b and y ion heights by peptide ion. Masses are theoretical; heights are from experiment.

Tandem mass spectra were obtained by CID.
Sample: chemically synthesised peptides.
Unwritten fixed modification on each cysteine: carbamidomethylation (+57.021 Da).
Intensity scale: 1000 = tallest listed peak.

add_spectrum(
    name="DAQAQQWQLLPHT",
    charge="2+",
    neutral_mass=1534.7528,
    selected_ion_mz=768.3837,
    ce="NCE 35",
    productMz=[257.124,315.130,354.177,354.706,386.167,467.261,514.226,580.345,611.322,642.284,675.352,708.404,710.870,828.363,894.483,956.422,1022.542,1069.506,1150.600,1182.590,1221.637],
    abundance=[140,40,560,80,60,670,50,210,230,80,130,430,170,130,190,180,120,1000,70,930,80],
    label=["y2","b3","y3","y6²⁺","b4","y4","b5","y5","y10²⁺","b6","y11²⁺","y6","y12²⁺","b7","y7","b8","y8","b9","y9","b10","y10"]
)

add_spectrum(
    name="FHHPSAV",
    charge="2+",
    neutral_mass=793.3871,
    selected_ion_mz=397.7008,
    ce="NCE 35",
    productMz=[118.086,189.123,255.637,276.155,285.135,303.643,324.167,339.161,373.208,422.194,510.267,519.246,606.278,647.326,677.315],
    abundance=[76,253,51,63,279,177,127,1000,835,810,152,25,354,76,443],
    label=["y1","y2","y5²⁺","y3","b2","b5²⁺","y6²⁺","b6²⁺","y4","b3","y5","b4","b5","y6","b6"]
)

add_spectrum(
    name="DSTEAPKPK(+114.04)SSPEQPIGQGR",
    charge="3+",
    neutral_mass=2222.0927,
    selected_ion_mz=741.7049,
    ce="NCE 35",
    productMz=[232.140,265.656,304.114,314.182,360.199,378.212,417.220,433.157,491.259,504.194,530.305,534.775,578.291,601.246,621.802,627.357,670.328,699.360,747.887,755.416,798.879,811.934,847.405,860.460,884.458,895.979,903.947,932.458,960.500,981.511,996.487,1011.024,1068.532,1155.575,1242.596,1468.691,1596.750],
    abundance=[20,10,10,50,10,10,160,50,270,110,70,80,20,10,20,1000,10,10,180,160,100,40,20,630,60,200,50,10,100,230,30,100,70,70,130,20,10],
    label=["y2","y5²⁺","b3","y6²⁺","y3","y7²⁺","y4","b4","y9²⁺","b5","y5","y10²⁺","y11²⁺","b6","b11²⁺","y6","b12²⁺","y12²⁺","y13²⁺","y7","b14²⁺","y14²⁺","b15²⁺","y15²⁺","y8","y16²⁺","b16²⁺","b17²⁺","y17²⁺","y9","b18²⁺","y18²⁺","b9","y11","b11","b13","b14"]
)

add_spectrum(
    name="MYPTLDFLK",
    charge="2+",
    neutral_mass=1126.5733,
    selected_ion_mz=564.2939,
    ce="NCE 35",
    productMz=[295.111,417.242,498.774,635.376,736.424,833.477,996.540],
    abundance=[240,590,20,10,20,1000,20],
    label=["b2","y7²⁺","y8²⁺","y5","y6","y7","y8"]
)

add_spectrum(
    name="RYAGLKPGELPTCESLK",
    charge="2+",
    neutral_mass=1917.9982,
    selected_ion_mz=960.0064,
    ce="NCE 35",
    productMz=[320.172,347.229,391.209,448.230,476.271,561.314,636.302,642.359,679.853,689.409,737.350,764.906,786.462,800.424,830.412,834.403,843.484,886.954,947.487,972.526,1076.529,1085.610,1133.551,1182.663,1230.604,1283.711,1358.698,1528.804,1572.784,1599.841,1762.904],
    abundance=[20,50,30,40,30,200,50,20,10,1000,30,20,80,10,210,520,50,380,210,310,20,600,40,30,700,40,70,20,90,10,20],
    label=["b2","y3","b3","b4","y4","b5","y5","b12²⁺","y12²⁺","b6","y6","y14²⁺","b7","y15²⁺","b15²⁺","y7","b8","b16²⁺","y8","b9","y9","b10","y10","b11","y11","b12","y12","y14","b14","y15","y16"]
)

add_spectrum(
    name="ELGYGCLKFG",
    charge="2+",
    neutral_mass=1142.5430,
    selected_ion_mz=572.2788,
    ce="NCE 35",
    productMz=[223.108,243.134,300.155,351.203,422.705,451.215,461.229,463.219,464.287,507.758,520.240,534.763,624.317,680.271,681.339,793.355,844.402,901.424,921.450],
    abundance=[1000,90,30,440,130,260,70,180,310,60,230,760,120,70,810,180,110,510,620],
    label=["y2","b2","b3","y3","y7²⁺","y8²⁺","b8²⁺","b4","y4","y9²⁺","b5","b9²⁺","y5","b6","y6","b7","y7","y8","b8"]
)

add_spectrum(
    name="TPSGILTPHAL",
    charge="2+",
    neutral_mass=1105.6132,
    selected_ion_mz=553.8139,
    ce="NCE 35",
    productMz=[199.108,203.139,286.140,326.195,340.198,343.161,382.737,411.248,437.251,452.748,454.764,456.245,488.267,503.290,538.298,569.329,651.382,670.377,764.466,767.430,821.488,904.489,908.520,975.526,1005.573],
    abundance=[130,30,40,20,240,80,20,20,490,860,60,320,1000,330,530,220,520,110,100,30,170,70,250,20,10],
    label=["b2","y2","b3","y6²⁺","y3","b4","y7²⁺","y8²⁺","y4","b9²⁺","y9²⁺","b5","b10²⁺","y10²⁺","y5","b6","y6","b7","y7","b8","y8","b9","y9","b10","y10"]
)

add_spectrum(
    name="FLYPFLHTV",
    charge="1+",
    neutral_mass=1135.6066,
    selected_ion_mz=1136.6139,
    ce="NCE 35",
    productMz=[356.193,469.277,521.276,616.345,668.344,713.398,781.428,876.461,918.487,1019.535],
    abundance=[90,40,20,20,50,830,350,340,1000,690],
    label=["y3","y4","b4","y5","b5","y6","b6","y7","b7","b8"]
)

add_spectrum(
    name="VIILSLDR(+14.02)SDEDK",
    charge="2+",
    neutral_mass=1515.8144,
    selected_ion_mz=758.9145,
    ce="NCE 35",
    productMz=[213.160,262.140,326.244,382.183,391.182,439.328,496.238,506.209,526.360,539.754,593.241,596.296,628.348,639.444,652.838,709.380,763.358,878.385,924.588,991.469,1011.620,1078.501,1126.647,1191.585,1255.689,1304.669,1370.716],
    abundance=[20,210,260,30,190,80,40,70,110,100,170,470,80,60,1000,280,110,290,130,370,90,910,900,520,770,350,640],
    label=["b2","y2","b3","y6²⁺","y3","b4","y8²⁺","y4","b5","y9²⁺","y5","y10²⁺","b11²⁺","b6","y11²⁺","y12²⁺","y6","y7","b8","y8","b9","y9","b10","y10","b11","y11","b12"]
)

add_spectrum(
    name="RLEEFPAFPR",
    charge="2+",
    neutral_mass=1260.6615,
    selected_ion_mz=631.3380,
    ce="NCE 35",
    productMz=[270.192,272.172,386.703,399.235,419.240,490.277,528.278,587.330,675.346,734.398,772.399,843.436,863.441,990.504,992.484,1087.557,1105.568],
    abundance=[50,120,30,270,60,30,570,310,220,1000,20,410,490,880,280,120,450],
    label=["b2","y2","b6²⁺","b3","y3","y4","b4","y5","b5","y6","b6","b7","y7","b8","y8","b9","y9"]
)

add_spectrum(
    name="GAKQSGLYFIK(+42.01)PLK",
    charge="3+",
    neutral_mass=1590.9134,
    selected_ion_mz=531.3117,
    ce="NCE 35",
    productMz=[257.161,260.197,264.181,320.723,321.682,357.250,385.219,394.257,403.214,472.251,475.789,476.748,527.355,560.842,604.358,618.343,640.439,642.357,666.869,723.411,732.435,767.953,787.508,805.420,950.571,952.489,1065.573],
    abundance=[10,20,10,100,110,510,100,950,680,10,650,440,90,30,50,740,510,270,30,810,30,40,1000,370,100,90,10],
    label=["b3","y2","y4²⁺","y5²⁺","b7²⁺","y3","b4","y6²⁺","b8²⁺","b5","y7²⁺","b9²⁺","y4","y9²⁺","y10²⁺","b11²⁺","y5","b7","b12²⁺","b13²⁺","y12²⁺","y13²⁺","y6","b8","y7","b9","b10"]
)